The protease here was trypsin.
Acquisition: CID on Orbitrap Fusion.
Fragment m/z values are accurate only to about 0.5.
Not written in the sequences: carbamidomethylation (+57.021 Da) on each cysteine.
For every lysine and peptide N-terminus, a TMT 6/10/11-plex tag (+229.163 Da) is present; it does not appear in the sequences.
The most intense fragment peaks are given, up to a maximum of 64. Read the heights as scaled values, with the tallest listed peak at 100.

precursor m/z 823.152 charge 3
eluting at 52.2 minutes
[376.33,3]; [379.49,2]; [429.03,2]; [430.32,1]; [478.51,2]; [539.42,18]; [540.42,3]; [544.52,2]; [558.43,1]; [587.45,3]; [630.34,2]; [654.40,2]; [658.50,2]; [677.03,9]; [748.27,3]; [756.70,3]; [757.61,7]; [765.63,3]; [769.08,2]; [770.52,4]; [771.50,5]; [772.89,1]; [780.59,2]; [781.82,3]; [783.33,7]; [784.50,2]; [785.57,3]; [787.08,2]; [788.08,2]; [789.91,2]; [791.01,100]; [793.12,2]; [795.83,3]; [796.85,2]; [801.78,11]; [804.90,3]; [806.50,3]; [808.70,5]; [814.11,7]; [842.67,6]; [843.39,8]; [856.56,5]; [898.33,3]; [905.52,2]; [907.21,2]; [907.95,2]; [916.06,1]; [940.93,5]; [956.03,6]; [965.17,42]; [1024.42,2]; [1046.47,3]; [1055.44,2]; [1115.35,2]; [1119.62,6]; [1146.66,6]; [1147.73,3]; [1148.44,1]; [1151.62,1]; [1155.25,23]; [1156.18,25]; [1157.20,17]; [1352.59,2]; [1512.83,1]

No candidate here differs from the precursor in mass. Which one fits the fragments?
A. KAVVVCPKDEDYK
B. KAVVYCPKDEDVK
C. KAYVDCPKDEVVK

Answer: A
The matched b and y ions number 27 for A, 11 for B and 6 for C.

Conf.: 99%
Ions assigned:
y1 376.33
y2 539.42
y4 783.33
y7 2+ 677.03
y8 1512.83
y9 2+ 806.50
y11 2+ 905.52
b1 587.45
b3 757.61
b4 856.56
b8 2+ 785.57
b9 2+ 843.39
b11 2+ 965.17
y2 M+1 540.42
y4 M+1 784.50